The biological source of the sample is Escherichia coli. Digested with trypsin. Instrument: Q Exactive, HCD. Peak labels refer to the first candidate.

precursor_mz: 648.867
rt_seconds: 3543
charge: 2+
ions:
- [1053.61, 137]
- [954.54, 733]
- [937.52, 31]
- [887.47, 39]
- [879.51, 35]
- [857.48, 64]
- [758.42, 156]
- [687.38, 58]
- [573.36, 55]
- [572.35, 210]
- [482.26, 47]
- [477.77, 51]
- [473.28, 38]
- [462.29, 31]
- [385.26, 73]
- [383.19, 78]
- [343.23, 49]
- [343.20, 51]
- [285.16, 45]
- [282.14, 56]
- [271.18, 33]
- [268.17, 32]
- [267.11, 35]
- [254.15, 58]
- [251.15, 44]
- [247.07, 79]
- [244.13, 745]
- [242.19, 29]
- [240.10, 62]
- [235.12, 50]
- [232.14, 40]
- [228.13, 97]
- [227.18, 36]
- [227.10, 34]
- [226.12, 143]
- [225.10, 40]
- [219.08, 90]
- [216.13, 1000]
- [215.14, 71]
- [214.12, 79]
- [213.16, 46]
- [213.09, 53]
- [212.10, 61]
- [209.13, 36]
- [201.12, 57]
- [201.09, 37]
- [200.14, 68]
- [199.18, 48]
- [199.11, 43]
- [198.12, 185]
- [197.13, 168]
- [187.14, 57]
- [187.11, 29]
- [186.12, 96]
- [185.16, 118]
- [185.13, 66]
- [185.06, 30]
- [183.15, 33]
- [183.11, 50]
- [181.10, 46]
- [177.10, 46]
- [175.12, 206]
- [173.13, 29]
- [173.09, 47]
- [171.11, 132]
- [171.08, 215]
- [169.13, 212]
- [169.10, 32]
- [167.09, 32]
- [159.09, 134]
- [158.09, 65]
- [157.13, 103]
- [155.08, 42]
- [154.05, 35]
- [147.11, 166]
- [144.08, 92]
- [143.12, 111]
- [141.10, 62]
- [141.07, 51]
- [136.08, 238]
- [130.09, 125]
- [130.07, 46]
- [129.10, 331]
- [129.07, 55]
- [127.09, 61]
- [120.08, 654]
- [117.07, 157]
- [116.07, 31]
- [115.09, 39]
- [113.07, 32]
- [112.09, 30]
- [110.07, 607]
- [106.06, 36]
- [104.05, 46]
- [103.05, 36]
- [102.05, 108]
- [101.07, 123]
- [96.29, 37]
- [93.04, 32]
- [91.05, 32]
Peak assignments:
- 101.07: Imm-Q
- 112.09: Imm-R-NH3
- 117.07: a(1)
- 158.09: y(1)-NH3
- 175.12: y(1)
- 216.13: a(2)
- 226.12: b(2)-H2O
- 232.14: y(2)
- 244.13: b(2)
- 268.17: internal-PVA
- 343.20: b(3)
- 383.19: internal-PVAD
- 473.28: y(4)
- 477.77: y(9)^2+
- 482.26: internal-PVADV
- 572.35: y(5)
- 687.38: y(6)
- 758.42: y(7)
- 857.48: y(8)
- 954.54: y(9)
- 1053.61: y(10)
Rank 1: [Carbamidomethyl]-SVVPVADVLQGR, 65%
Observed mass: 1295.719 Da